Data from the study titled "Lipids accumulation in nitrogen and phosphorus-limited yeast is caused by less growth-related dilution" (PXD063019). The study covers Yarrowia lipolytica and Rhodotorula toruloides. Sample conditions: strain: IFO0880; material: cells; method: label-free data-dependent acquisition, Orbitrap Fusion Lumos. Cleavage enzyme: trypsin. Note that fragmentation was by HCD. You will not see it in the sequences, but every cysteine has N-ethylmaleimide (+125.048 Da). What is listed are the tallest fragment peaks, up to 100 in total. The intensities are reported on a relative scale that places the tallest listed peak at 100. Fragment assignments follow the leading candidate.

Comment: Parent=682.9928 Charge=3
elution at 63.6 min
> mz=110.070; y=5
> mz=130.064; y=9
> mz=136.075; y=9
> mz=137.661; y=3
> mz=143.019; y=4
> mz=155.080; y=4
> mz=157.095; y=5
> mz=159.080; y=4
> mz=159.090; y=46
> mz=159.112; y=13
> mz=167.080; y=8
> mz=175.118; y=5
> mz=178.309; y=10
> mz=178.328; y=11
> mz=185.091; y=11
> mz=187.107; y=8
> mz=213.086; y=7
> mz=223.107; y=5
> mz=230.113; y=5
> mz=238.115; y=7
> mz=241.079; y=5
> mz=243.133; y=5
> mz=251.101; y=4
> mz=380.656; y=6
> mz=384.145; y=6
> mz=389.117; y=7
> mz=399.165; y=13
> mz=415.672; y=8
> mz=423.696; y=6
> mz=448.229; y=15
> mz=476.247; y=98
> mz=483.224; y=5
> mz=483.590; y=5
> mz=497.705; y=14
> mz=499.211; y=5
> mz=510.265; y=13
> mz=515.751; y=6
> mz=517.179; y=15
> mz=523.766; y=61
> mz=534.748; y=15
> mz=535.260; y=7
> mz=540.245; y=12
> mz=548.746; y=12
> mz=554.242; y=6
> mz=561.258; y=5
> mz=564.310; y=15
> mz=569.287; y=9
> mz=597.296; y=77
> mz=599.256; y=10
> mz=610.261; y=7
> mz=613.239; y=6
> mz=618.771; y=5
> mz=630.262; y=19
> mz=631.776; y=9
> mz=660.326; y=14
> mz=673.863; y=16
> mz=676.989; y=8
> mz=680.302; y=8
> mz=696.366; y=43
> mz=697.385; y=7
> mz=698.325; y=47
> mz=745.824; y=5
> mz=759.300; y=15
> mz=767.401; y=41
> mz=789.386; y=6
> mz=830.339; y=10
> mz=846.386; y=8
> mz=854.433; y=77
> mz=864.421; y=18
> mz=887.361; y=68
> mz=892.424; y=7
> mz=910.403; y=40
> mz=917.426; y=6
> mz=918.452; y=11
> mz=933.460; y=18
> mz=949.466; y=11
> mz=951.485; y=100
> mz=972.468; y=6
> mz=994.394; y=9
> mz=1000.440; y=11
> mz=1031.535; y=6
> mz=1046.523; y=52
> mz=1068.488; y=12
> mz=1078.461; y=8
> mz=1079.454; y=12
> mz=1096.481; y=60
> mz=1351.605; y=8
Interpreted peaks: [(175.118, "y1 +R"), (510.265, "y4 +FTS"), (597.296, "y5 +S"), (696.366, "y6 +V"), (767.401, "y7 +A"), (854.433, "y8 +S"), (951.485, "y9 +P"), (476.247, "y9 2+"), (569.287, "y10 2+ +W"), (251.101, "b2 +YS"), (599.256, "b5 +PHN"), (698.325, "b6 +V"), (910.403, "b8 +PD"), (1096.481, "b9 +W"), (548.746, "b9 2+"), (1351.605, "b12 +PSA"), (1078.461, "b9-H2O"), (1079.454, "b9-NH3"), (631.776, "b11-H2O 2+"), (223.107, "a2"), (1068.488, "a9"), (676.989, "p-H2O 3+"), (157.095, "internal SP-CO"), (159.112, "internal VS-CO"), (167.080, "internal SP-H2O"), (185.091, "internal SP"), (187.107, "internal VS"), (213.086, "internal PD"), (399.165, "internal PDW"), (448.229, "internal PHNV"), (110.070, "immonium H"), (136.075, "immonium Y"), (159.090, "immonium W")]
Peptide: YSPHNVPDWPSAVSFTSR
Reliability: 99%
Explained intensity: 58%; Bonds covered: 11 of 17; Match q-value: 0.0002; Residues the ladder does not order: Y1-S2, P3-N5, P7-D8, F15-S17